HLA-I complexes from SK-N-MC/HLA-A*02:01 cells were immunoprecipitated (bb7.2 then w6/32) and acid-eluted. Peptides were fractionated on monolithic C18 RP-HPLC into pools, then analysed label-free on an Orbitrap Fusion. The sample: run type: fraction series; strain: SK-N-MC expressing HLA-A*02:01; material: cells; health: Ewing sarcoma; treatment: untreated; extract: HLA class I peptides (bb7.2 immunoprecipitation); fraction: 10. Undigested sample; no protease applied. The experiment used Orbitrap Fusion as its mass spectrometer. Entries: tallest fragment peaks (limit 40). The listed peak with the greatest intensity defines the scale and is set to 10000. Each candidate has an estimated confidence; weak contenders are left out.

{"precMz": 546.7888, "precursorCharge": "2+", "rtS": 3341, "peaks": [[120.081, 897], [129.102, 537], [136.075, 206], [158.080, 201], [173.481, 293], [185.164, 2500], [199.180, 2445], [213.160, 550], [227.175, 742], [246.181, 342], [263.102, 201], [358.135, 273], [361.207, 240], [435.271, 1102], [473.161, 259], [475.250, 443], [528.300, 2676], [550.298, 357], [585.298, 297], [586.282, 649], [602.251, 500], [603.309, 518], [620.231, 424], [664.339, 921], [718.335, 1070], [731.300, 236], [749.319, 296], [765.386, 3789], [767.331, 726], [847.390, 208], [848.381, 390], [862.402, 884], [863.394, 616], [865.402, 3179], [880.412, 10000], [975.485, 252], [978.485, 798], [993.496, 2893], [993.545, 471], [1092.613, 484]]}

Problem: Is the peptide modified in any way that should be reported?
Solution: None to report.

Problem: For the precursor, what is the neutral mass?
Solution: 1091.563 Da. Working: subtract the proton mass 1.00728 from the m/z, then multiply by 2.

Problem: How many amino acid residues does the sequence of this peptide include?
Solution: Length: 9 residues.

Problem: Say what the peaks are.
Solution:
880.41  y_7
765.39  y_6
993.50  y_8
185.16  a_2
435.27  y_3
664.34  y_5
120.08  imm. F
862.40  y_7-H2O
863.39  y_7-NH3
213.16  b_2
550.30  y_4
975.49  y_8-H2O

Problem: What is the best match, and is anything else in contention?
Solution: VLDTNDRFL - 0.99
Likely interfering peptide: LLFDQNDKV, charge 2, m/z 546.29; its peaks: b_2 227.18, y_2 246.18, y_3 361.21, y_4 475.25, y_5 603.31, y_6 718.34, y_7 865.40, y_8 978.49